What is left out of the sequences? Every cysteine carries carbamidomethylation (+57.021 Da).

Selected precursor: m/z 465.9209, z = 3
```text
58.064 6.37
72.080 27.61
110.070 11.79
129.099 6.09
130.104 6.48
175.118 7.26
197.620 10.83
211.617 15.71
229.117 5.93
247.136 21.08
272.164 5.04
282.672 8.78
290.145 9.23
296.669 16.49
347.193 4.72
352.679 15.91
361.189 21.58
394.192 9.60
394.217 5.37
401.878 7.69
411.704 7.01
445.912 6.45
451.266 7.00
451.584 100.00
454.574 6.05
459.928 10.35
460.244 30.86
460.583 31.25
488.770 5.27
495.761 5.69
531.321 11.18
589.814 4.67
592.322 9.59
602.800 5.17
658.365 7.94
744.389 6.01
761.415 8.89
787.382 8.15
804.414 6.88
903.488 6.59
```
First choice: RQHAVETK[+43.0058]LDR (75%)
Fragment matches: 175.118 [y1], 290.145 [y2], 804.414 [y6], 903.488 [y7], 211.617 [b3++], 247.136 [b4++], 592.322 [b5], 296.669 [b5++], 361.189 [b6++], 787.382 [y6-NH3], 352.679 [b6-NH3++], 602.800 [b10-NH3++], 460.244 [precursor-NH3+++], 229.117 [internal VE], 72.080 [immonium V], 110.070 [immonium H], 460.583 [precursor-NH3+++ isotope]

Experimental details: Organism of origin: Haloferax mediterranei ATCC 33500. The sample: strain: R-4 (ATCC 33500); material: membrane fraction (detergent micelles); genotype: wild type; treatment: anaerobic with 50 mM nitrate (denitrifying); time: 6 days anaerobic incubation; medium: 20% salt water with 0.5% yeast extract; extract: Triton X-100 solubilised membrane proteins; method: reversed-phase peptide LC, positive ESI QTOF, Auto MS/MS. The sample was digested using trypsin. The fragments were produced by CID.